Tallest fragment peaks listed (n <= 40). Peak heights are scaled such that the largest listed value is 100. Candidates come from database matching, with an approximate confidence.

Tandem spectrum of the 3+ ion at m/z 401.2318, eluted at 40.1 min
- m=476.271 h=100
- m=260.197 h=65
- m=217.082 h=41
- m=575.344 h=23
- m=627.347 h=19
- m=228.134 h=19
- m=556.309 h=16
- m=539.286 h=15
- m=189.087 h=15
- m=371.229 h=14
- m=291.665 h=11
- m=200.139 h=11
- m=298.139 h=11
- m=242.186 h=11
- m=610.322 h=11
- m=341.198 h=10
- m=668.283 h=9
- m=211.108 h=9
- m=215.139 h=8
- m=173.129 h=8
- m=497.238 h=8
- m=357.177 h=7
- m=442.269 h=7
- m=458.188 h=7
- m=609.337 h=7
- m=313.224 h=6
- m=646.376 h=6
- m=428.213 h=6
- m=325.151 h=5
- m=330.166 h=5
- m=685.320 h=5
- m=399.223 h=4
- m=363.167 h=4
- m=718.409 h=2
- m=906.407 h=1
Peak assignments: 260.197: y2+ +LK, 476.271: y4+ +SE, 575.344: y5+ +V, 646.376: y6+ +A, 200.139: b2+ +AK, 313.224: b3+ +I, 442.269: b4+ +E, 556.309: b5+ +N, 627.347: b6+ +A, 242.186: y2-H2O+, 371.229: y3-H2O+, 539.286: b5-NH3+, 609.337: b6-H2O+, 610.322: b6-NH3+, 189.087: int. SE-CO, 217.082: int. SE, 330.166: int. SEL, 357.177: int. IEN, 428.213: int. IENA
ID: AKIENAVSELK (toss-up, 50%); AKLENAVSELK (toss-up, 50%)
Mass alone cannot separate the I and L versions.
Precursor neutral mass: 1200.674 Da

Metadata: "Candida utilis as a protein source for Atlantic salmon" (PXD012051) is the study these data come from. Species: Salmo salar. Sample details: material: blood plasma. The peptides come from proteins digested with trypsin. Which instrument? Q Exactive.